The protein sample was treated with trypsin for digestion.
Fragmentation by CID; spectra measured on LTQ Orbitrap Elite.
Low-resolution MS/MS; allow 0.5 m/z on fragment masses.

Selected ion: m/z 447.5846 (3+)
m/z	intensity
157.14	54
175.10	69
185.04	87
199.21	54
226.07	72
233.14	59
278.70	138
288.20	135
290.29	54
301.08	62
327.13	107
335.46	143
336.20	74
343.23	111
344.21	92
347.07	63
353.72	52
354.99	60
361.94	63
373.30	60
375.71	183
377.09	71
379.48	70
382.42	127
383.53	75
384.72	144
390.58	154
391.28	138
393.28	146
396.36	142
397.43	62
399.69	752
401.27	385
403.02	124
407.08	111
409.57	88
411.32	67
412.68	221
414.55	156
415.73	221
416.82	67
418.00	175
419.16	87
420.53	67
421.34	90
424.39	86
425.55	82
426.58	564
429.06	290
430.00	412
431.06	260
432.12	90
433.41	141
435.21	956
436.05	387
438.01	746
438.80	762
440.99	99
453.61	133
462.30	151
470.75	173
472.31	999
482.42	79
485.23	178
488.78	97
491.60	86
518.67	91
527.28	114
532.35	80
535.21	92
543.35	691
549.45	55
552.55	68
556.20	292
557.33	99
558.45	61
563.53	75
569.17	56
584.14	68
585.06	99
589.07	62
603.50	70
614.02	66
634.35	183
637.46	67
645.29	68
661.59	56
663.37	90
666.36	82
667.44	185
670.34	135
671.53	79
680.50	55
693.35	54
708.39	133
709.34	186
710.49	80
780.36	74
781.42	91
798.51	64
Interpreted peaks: 175.10 -> y1 +R, 288.20 -> y2 +L, 401.27 -> y3 +I, 472.31 -> y4 +A, 543.35 -> y5 +A, 393.28 -> y7^2 +NQ, 485.23 -> b4, 556.20 -> b5 +A, 278.70 -> b5^2, 670.34 -> b6 +N, 798.51 -> b7 +Q, 399.69 -> b7^2, 435.21 -> b8^2 +A, 470.75 -> b9^2 +A, 527.28 -> b10^2 +I, 157.14 -> y1-H2O, 780.36 -> b7-H2O, 557.33 -> b5 iso1
Candidate: RVNDANQAAILR, probability 99%
Modifications: none
Formula: C55H97N21O18
Calculated mass: 1339.7320 Da
Precursor mass error: -0.1 ppm
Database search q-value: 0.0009
Observed mass: 1339.732 Da